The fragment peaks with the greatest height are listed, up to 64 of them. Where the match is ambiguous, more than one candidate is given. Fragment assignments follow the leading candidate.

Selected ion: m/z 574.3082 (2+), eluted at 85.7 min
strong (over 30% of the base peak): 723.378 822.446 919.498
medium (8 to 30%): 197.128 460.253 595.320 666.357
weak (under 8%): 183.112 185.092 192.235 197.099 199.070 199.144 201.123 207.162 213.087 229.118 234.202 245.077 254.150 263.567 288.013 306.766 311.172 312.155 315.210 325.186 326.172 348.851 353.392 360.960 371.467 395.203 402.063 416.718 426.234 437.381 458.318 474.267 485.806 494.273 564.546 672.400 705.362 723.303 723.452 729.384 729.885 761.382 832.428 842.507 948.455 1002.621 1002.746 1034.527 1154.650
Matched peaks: y3 +GYR = 395.203, y4 +V = 494.273, y5 +T = 595.320, y6 +A = 666.357, y7 +G = 723.378, y8 +V = 822.446, y9 +P = 919.498, y9++ = 460.253, y10 +D = 1034.527, b2 +ID = 229.118, b3 +P = 326.172, y7-H2O = 705.362, a2 = 201.123, int. DP-CO = 185.092, int. PV = 197.128, int. DP = 213.087, int. PVG = 254.150, int. DPV = 312.155, int. PVGA = 325.186, int. PVGAT = 426.234
Peptide matches:
#1 IDPVGATVGYR, confident
Molecular formula: C51H82N14O16 | Theoretical neutral mass: 1146.6033 Da | Error: -1.3 ppm | Intensity explained: 78% | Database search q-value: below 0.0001 | Protein: Transcription termination/antitermination protein NusA (nusA, Q8KFT2) | Residues: 289-299 | Order not shown by the fragments: G9-R11

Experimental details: Sample organism: Chlorobaculum tepidum TLS. Proteolytic enzyme: trypsin. The technique used to fragment the peptides was HCD.